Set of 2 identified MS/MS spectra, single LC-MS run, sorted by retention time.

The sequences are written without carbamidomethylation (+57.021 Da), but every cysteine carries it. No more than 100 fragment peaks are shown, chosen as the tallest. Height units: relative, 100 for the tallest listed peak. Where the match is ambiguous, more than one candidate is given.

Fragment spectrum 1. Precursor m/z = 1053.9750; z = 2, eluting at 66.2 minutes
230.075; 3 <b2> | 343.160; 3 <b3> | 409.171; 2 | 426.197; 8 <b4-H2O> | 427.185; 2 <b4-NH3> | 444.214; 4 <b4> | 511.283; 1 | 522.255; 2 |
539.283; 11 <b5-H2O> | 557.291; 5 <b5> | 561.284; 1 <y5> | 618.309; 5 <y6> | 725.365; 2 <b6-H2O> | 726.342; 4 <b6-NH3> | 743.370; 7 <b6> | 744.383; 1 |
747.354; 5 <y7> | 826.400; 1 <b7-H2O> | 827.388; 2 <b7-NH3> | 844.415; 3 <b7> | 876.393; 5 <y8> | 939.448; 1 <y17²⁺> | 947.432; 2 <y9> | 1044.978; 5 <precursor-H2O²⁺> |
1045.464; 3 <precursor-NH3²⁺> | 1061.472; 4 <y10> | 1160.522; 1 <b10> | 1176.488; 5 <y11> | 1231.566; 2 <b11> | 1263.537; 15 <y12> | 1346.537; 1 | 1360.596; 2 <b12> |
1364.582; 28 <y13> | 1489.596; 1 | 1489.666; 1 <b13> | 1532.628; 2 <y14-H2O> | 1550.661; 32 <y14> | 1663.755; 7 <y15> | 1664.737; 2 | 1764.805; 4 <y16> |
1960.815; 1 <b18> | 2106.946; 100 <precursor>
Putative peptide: DNLTLWTSDNAEEGGDEIK
ID confidence: very strong

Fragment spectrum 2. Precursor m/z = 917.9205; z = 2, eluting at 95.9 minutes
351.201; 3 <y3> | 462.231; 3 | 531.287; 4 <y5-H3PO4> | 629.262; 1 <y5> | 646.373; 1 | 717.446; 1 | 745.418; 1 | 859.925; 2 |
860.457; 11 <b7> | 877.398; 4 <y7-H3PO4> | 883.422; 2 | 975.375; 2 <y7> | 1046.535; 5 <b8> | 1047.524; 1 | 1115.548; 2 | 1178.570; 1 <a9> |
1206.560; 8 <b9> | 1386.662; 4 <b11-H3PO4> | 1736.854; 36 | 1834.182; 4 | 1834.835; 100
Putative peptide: RTIQFVDWCPT[Phospho]GFK
ID confidence: strong

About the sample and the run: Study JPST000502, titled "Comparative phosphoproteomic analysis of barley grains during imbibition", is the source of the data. The study asks how after-ripening, which reduces grain dormancy, changes phosphosignaling in barley embryos during water imbibition. Freshly harvested and after-ripened half-grains were imbibed for 0, 1, 3 and 10 h, and the phosphoproteomes of the dissected embryos were compared. Recorded for this sample: organism: Hordeum vulgare; strain: Golden Promise; material: embryo; extract: phosphopeptide enrichment (HAMMOC, titania). Digestion was done with trypsin. Spectra from TripleTOF 5600.